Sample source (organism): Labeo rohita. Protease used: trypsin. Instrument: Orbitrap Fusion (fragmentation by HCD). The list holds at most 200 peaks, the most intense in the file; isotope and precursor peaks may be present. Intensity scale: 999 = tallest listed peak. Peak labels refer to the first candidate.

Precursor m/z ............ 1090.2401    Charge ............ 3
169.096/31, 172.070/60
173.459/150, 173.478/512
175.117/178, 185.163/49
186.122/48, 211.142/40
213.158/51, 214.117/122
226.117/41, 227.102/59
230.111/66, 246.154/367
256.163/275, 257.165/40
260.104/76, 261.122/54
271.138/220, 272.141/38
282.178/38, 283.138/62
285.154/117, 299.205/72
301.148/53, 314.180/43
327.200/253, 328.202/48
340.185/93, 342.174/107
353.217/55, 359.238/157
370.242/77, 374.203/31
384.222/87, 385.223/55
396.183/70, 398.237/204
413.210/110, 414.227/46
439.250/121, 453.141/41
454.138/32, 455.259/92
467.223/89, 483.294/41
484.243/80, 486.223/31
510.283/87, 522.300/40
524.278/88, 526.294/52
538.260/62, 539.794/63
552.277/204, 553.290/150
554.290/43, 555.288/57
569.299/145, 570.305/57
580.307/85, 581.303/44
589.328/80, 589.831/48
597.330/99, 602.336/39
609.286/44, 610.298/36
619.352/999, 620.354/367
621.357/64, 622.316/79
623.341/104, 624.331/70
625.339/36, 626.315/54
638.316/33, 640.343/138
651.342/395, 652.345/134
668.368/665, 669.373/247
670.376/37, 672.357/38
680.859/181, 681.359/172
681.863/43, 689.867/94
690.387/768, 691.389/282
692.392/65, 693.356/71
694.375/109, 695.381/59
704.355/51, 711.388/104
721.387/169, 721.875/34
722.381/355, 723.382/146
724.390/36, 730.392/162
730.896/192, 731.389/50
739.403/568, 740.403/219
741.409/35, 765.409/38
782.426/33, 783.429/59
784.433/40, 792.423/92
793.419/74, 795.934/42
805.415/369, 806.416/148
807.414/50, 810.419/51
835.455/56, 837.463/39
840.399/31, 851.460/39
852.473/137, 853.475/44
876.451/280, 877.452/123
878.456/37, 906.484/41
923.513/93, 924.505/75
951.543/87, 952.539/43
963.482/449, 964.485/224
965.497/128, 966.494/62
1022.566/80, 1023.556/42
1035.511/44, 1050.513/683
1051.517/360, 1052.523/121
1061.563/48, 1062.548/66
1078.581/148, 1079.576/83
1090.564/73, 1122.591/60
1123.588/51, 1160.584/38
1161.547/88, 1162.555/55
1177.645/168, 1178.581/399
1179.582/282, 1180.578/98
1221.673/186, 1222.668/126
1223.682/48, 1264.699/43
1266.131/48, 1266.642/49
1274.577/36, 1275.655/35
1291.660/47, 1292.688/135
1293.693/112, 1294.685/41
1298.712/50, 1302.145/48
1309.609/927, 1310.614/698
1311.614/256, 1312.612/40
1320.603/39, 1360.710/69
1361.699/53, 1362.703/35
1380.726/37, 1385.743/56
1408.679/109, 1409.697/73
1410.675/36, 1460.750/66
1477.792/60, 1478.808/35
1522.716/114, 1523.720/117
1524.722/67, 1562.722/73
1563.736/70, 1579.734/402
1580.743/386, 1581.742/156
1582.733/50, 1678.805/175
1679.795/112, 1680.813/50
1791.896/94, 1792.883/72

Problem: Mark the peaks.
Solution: int(AP) (169.096); int(GN) (172.070); y1 (175.117); int(LV-CO) (185.163); int(NV-CO) (186.122); int(LV) (213.158); int(NV) (214.117); int(PE) (227.102); y2 (246.154); b3 (256.163); b3 13C (257.165); int(MQ) (260.104); int(PY) (261.122); int(GNV) (271.138); int(GNV) 13C (272.141); int(VNS-H2O) (283.138); int(NVA) (285.154); a4 (299.205); int(VNS) (301.148); b4 (327.200); b4 13C (328.202); int(PEL) (340.185); int(AGNV) (342.174); y3 (359.238); a5 (370.242); int(PYI) (374.203); int(IVGN) (384.222); b5 (398.237); int(PELV) (439.250); b6 (455.259); y4 (522.300); b7-NH3 (552.277); int(PELVN) (553.290); int(PELVN) 13C (554.290); b7 (569.299); b7 13C (570.305); y5 (619.352); y5 13C (620.354); y5 13C2 (621.357); b8-NH3 (651.342); b8-NH3 13C (652.345); b8 (668.368); b8 13C (669.373); b8 13C2 (670.376); y6 (690.387); y6 13C (691.389); y6 13C2 (692.392); b9-H2O (721.387); b9-NH3 (722.381); b9-NH3 13C (723.382); b9-NH3 13C2 (724.390); b9 (739.403); b9 13C (740.403); b9 13C2 (741.409); y7 (805.415); y7 13C (806.416); y7 13C2 (807.414); y8 (876.451); y8 13C (877.452); y8 13C2 (878.456); y9 (963.482); y9 13C (964.485); y10 (1050.513); y10 13C (1051.517); y10 13C2 (1052.523); b12-NH3 (1061.563); b12 (1078.581); b12 13C (1079.576); y11-NH3 (1161.547); y11-NH3 13C (1162.555); b13 (1177.645); y12 (1309.609); y12 13C (1310.614); y12 13C2 (1311.614); y12 13C3 (1312.612); b15-H2O (1360.710); y13 (1408.679); b16-NH3 (1460.750); b16 (1477.792); y14 (1522.716); y14 13C (1523.720); y14 13C2 (1524.722); y15-NH3 (1562.722); y15-NH3 13C (1563.736); y15 (1579.734); y15 13C (1580.743); y15 13C2 (1581.742); y15 13C3 (1582.733); y16 (1678.805); y16 13C (1679.795); y16 13C2 (1680.813); y17 (1791.896)

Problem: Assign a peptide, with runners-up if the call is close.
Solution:
#1 AALAAGNVAPELVNSVIVGNVMQSSADAPYIAR - 0.99

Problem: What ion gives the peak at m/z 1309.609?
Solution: That's y12 at m/z 1309.609, in other words the last 12 residues (MQSSADAPYIAR), charge 1+.

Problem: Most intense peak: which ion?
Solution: The peak at m/z 619.352 is y5: the last 5 residues (PYIAR), charge 1+.

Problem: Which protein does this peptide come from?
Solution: Large ribosomal subunit protein eL6 (ROHU_016959, A0A498NHY4), residues 39 to 71 (other genes whose proteins hold it: 1).

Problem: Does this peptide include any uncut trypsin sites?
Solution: No site was missed.